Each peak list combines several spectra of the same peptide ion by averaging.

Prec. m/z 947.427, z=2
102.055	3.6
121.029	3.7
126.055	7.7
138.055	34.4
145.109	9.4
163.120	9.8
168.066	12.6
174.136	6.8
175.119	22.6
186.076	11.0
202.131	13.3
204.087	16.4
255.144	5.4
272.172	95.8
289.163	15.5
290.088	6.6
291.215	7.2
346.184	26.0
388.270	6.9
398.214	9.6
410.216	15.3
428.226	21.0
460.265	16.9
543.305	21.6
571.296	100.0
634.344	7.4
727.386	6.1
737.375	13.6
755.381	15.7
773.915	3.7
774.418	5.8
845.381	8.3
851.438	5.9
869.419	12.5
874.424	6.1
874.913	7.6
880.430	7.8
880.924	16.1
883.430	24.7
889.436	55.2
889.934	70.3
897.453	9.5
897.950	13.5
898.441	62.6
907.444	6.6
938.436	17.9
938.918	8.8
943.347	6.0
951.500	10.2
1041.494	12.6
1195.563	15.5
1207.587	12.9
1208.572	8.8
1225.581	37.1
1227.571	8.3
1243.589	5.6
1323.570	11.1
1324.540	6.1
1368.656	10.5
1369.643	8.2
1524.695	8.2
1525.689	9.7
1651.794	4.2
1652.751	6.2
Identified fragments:
y1 +R	175.119
y2 +P	272.172
y8	943.347
y12	1323.570
b1 +(+144.10)-G	202.131
b2 +S	289.163
b3 +G	346.184
b5 +PQ	571.296
b7 +PS	755.381
b9 +PV	951.500
b13	1368.656
y2-NH3	255.144
y4-H3PO4	428.226
y8-H3PO4	845.381
y10-H3PO4	1041.494
y12-H3PO4	1225.581
b7-H2O	737.375
b15-H3PO4	1524.695
a1	174.136
a5	543.305
a7	727.386
precursor-H3PO4^2	898.441
precursor-NH3^2	938.918
tag ion	145.109
b13+i	1369.643
b15-H3PO4+i	1525.689
Ranked matches:
1) (+144.10)-GSGPQPSPVSSQDSS(+79.97)PR - 90%
2) (+144.10)-GSGPQPSPVSSQDS(+79.97)SPR - 5%
PTMs: an iTRAQ 4-plex tag on the N-terminus and phosphorylation on S15
Molecular formula: C71[13C]3H121N23[15N]O32P
Theoretical neutral mass: 1892.8387 Da
Matched intensity: 53%
Bond coverage: 9 of 16
Protein match: PH and SEC7 domain-containing protein 4 (Psd4, Q8BLR5)
Residues: 421-437
Organism: Mus musculus

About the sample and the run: The biological material was derived from Mus musculus. Fragmentation: HCD.